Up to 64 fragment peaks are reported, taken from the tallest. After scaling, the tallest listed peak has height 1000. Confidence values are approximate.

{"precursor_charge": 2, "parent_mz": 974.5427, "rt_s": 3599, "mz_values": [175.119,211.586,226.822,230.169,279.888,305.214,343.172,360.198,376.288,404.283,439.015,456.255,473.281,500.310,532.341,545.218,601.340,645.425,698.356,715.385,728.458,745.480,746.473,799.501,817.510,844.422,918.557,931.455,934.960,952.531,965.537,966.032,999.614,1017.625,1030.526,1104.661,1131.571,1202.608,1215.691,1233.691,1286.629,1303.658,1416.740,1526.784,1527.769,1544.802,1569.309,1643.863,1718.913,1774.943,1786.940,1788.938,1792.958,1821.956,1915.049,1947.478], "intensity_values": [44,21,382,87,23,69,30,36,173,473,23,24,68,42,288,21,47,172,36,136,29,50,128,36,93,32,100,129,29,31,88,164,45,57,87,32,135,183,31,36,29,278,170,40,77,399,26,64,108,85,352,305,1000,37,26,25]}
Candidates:
1) (tmtpro)-VQLTATVSENQLGQR - 0.99
Modifications: a TMTpro tag on the N-terminus
Precursor mass error: -0.1 ppm
Matched intensity: 59%
Bonds covered: 13 of 14
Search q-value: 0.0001
Stretches of unproven order: G13-Q14
Ion assignments: 175.119 [y(1)], 305.214 [whole tag], 343.172 [y(3)-NH3], 360.198 [y(3)], 376.288 [a(1)], 404.283 [b(1)], 456.255 [y(4)-NH3], 473.281 [y(4)], 532.341 [b(2)], 601.340 [y(5)], 645.425 [b(3)], 698.356 [y(6)-NH3], 715.385 [y(6)], 728.458 [b(4)-H2O], 746.473 [b(4)], 799.501 [b(5)-H2O], 817.510 [b(5)], 844.422 [y(7)], 918.557 [b(6)], 931.455 [y(8)], 965.537 [parent-H2O++], 966.032 [parent-NH3++], 999.614 [b(7)-H2O], 1017.625 [b(7)], 1030.526 [y(9)], 1104.661 [b(8)], 1131.571 [y(10)], 1202.608 [y(11)], 1215.691 [b(9)-H2O], 1233.691 [b(9)], 1286.629 [y(12)-NH3], 1303.658 [y(12)], 1416.740 [y(13)], 1526.784 [y(14)-H2O], 1527.769 [y(14)-NH3], 1544.802 [y(14)]

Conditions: The protease here was trypsin. Analysis was carried out on Orbitrap Fusion Lumos.